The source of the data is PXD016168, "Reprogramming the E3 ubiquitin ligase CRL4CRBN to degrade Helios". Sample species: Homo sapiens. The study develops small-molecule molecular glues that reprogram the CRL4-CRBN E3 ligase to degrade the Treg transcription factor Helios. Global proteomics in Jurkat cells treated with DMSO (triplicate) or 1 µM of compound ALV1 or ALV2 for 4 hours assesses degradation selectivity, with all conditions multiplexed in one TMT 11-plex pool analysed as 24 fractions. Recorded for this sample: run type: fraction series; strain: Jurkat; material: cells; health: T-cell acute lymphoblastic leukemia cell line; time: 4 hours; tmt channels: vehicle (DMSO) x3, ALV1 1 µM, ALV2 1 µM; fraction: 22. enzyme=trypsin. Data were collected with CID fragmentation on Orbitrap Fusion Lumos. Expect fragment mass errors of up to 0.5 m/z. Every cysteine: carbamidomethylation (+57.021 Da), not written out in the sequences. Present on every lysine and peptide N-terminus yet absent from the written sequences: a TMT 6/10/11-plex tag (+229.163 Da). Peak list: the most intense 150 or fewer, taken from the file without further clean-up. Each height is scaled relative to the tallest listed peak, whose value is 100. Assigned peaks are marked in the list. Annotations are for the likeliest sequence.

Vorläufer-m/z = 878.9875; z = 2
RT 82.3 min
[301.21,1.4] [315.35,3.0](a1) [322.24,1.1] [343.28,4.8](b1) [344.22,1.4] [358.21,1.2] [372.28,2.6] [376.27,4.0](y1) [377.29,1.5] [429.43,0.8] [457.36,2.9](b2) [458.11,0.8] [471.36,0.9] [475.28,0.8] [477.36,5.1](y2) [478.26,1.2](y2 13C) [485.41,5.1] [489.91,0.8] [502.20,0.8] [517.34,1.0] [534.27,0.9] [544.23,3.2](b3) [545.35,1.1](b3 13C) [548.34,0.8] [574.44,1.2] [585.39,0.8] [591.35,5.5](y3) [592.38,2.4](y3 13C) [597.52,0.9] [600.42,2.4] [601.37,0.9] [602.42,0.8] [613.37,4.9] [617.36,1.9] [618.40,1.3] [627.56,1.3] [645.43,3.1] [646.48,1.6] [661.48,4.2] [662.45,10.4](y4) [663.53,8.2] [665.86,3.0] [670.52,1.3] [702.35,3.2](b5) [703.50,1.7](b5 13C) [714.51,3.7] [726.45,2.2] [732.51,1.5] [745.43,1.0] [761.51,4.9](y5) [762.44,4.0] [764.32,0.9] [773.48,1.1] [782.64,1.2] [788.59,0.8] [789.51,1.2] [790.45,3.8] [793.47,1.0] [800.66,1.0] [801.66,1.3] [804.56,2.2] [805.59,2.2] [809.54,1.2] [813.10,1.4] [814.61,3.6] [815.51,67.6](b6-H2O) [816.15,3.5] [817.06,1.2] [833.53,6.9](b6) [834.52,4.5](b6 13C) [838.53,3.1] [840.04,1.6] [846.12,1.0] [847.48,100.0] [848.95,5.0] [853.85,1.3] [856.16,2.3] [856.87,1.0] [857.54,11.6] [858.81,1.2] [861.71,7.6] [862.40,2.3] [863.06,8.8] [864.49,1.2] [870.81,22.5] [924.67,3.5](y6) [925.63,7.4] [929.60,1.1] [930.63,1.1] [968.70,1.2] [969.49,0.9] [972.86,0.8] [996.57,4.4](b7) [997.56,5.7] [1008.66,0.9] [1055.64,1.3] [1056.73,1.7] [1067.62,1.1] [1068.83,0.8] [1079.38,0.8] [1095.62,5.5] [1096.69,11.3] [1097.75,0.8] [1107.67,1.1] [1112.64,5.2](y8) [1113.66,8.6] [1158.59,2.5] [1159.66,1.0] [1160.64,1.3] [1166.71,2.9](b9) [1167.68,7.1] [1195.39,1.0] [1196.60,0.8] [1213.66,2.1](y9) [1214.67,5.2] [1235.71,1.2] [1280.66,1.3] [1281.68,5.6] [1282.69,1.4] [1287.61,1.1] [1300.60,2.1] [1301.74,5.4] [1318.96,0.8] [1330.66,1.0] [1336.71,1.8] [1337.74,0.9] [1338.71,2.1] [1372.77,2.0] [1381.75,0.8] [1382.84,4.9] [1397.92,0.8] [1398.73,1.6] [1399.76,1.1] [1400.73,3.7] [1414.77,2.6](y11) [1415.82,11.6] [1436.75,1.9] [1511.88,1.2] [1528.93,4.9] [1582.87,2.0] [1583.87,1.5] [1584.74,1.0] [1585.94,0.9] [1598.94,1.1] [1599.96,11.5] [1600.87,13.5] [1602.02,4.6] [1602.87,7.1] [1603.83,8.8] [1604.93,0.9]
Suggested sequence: LNSTGMYVANTK
Chance of being right: 99%
Lower-ranked matches: nothing close
Theoretical neutral mass: 1755.9595 Da
Backbone bonds with an ion: 11 of 11
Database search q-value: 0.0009
Order not fixed by the main ion series: none